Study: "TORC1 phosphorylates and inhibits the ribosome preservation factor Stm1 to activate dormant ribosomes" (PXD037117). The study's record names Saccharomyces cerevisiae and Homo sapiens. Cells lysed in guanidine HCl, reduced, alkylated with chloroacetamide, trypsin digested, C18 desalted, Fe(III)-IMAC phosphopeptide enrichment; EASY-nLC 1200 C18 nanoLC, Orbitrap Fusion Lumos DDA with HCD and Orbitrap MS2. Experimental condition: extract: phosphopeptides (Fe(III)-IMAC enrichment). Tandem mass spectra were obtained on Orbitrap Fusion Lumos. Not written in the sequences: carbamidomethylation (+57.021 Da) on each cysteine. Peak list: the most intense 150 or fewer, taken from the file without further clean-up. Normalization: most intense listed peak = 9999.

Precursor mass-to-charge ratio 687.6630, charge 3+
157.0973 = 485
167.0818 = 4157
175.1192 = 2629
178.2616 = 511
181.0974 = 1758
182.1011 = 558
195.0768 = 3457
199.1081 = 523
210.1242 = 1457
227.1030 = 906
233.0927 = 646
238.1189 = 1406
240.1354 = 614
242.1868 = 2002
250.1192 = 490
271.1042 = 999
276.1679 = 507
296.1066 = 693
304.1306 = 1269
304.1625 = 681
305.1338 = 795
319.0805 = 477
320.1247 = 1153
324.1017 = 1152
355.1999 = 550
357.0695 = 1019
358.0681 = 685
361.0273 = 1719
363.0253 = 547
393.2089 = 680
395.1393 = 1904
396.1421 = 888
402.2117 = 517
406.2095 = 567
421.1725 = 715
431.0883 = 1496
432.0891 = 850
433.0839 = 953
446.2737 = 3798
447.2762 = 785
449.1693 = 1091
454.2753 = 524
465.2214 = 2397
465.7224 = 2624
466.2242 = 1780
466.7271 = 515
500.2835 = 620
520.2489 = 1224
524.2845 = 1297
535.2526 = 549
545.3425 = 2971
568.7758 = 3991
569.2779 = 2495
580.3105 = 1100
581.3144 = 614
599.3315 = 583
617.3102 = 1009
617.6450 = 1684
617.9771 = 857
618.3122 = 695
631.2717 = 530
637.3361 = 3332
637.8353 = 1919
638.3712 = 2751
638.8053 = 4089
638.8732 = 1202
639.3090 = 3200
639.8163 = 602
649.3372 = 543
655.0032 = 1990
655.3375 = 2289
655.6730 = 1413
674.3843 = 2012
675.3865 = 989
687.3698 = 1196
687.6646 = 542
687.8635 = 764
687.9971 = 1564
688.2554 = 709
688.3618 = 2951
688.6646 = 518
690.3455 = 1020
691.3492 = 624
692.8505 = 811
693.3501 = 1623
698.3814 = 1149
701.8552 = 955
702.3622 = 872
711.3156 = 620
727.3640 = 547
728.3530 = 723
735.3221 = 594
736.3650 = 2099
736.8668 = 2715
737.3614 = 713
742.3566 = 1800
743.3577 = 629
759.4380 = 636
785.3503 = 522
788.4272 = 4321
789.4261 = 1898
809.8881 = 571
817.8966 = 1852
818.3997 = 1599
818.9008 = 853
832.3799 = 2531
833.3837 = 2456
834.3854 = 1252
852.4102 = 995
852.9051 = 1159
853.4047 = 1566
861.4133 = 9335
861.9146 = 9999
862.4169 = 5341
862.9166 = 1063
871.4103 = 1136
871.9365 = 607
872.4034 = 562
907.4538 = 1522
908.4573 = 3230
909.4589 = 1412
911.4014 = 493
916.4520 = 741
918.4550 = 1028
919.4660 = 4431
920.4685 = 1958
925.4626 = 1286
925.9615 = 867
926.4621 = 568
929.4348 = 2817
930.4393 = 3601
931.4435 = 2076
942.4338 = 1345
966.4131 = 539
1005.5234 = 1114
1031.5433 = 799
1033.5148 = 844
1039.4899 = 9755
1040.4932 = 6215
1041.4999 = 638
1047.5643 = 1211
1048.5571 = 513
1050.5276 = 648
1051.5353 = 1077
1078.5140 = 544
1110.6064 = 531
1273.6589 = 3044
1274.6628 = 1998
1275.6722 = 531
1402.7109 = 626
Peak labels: 175.12: y(1), 276.17: y(2), 446.27: y(4), 545.34: y(5), 674.38: y(6), 788.43: y(7), 919.47: y(8), 1047.56: y(9), 524.28: y(9)^2+, 1273.66: y(11), 637.34: y(11)^2+, 1402.71: y(12), 701.86: y(12)^2+, 785.35: y(13)^2+, 242.19: b(2), 692.85: y(12)-H2O^2+, 736.37: y(13)-H3PO4^2+, 817.90: y(14)-H3PO4^2+, 861.41: y(15)-H3PO4^2+, 925.46: y(16)-H3PO4^2+, 690.35: b(6)-H3PO4, 655.00: prec-H3PO4^3+, 687.66: prec^3+, 355.20: PEK internal, 447.28: y(4) M+1, 637.84: y(11)^2+ M+1, 655.34: prec-H3PO4^3+ M+1, 655.67: prec-H3PO4^3+ M+2, 675.39: y(6) M+1, 691.35: b(6)-H3PO4 M+1, 702.36: y(12)^2+ M+1, 736.87: y(13)-H3PO4^2+ M+1, 737.36: y(13)-H3PO4^2+ M+2, 789.43: y(7) M+1, 818.40: y(14)-H3PO4^2+ M+1, 818.90: y(14)-H3PO4^2+ M+2, 861.91: y(15)-H3PO4^2+ M+1, 862.42: y(15)-H3PO4^2+ M+2, 862.92: y(15)-H3PO4^2+ M+3, 920.47: y(8) M+1, 925.96: y(16)-H3PO4^2+ M+1, 926.46: y(16)-H3PO4^2+ M+2, 1048.56: y(9) M+1, 1274.66: y(11) M+1, 1275.67: y(11) M+2
Assignment: LKSYS[Phospho]EPEKMNEVGLTR, 0.98
Precursor mass error: +1.1 ppm; Explained intensity: 39%; Cleavages seen: 12 of 16; Order not fixed by the main ion series: L1-K2, S3-Y4, P7-E8, G14-L15